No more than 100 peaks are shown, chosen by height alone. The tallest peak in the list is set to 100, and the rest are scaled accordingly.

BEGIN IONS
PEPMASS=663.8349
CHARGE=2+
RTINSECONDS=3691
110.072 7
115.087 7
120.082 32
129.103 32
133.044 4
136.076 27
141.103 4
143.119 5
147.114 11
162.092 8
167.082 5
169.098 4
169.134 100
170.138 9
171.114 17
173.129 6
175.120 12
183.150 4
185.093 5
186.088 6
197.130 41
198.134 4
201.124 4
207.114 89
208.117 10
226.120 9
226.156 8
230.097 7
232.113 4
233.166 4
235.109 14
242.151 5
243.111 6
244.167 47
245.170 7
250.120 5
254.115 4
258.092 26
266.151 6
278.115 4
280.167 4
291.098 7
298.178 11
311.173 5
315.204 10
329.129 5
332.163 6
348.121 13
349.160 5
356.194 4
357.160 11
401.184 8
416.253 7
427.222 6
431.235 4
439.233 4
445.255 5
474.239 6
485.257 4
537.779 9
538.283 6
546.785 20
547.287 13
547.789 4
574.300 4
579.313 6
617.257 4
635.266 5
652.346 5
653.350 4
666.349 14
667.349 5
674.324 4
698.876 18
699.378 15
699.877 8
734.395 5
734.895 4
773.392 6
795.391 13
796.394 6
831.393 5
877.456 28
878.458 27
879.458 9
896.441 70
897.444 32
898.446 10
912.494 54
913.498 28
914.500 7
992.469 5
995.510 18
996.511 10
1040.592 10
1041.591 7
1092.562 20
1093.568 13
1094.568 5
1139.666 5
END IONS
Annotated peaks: 120.08 (immonium F); 129.10 (y(1)-H2O+); 136.08 (immonium Y); 147.11 (y(1)+); 207.11 (a(2)+); 208.12 (a(2)+ isotope); 226.16 (y(2)-H2O+); 235.11 (b(2)+); 244.17 (y(2)+); 245.17 (y(2)+ isotope); 298.18 (y(3)-NH3+); 315.20 (y(3)+); 332.16 (b(3)+); 416.25 (y(4)+); 427.22 (internal PVTE); 431.24 (b(4)+); 537.78 (y(10)-H2O++); 538.28 (y(10)-H2O++ isotope); 546.79 (y(10)++); 547.29 (y(10)++ isotope); 547.79 (y(10)++ 2nd isotope); 579.31 (y(5)+); 666.35 (y(6)+); 667.35 (y(6)+ isotope); 795.39 (y(7)+); 796.39 (y(7)+ isotope); 896.44 (y(8)+); 897.44 (y(8)+ isotope); 898.45 (y(8)+ 2nd isotope); 995.51 (y(9)+); 996.51 (y(9)+ isotope); 1092.56 (y(10)+); 1093.57 (y(10)+ isotope); 1094.57 (y(10)+ 2nd isotope)
Match: SFPVTESYTAPK - 0.99
Chemical formula: C61H91N13O20
Bonds covered: 10 of 11
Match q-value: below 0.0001
Protein match: C-22 sterol desaturase ERG5 (ERG5, G1UB11)
Protein positions: 396-407
Taxon: Candida albicans
Order not shown by the fragments: S1-F2
Likely also present: LGANYAPC(+57.02)VKPQLEAAQR, 3+, precursor 662.68. Ions: 171.11 (b(2)+); 175.12 (y(1)+); 242.15 (b(3)+); 356.19 (b(4)+); 445.26 (y(4)+); 574.30 (y(5)+); 912.49 (y(8)+); 1040.59 (y(9)+); 1139.67 (y(10)+)

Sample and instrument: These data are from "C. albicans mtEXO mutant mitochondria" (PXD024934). In terms of species, the sample is from Candida albicans. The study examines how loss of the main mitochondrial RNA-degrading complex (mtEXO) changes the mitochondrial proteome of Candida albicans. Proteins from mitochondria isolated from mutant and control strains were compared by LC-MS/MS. The sample: material: isolated mitochondria; extract: FASP trypsin digest. Protein digestion was performed with trypsin. Recorded with HCD fragmentation (instrument: LTQ Orbitrap Elite).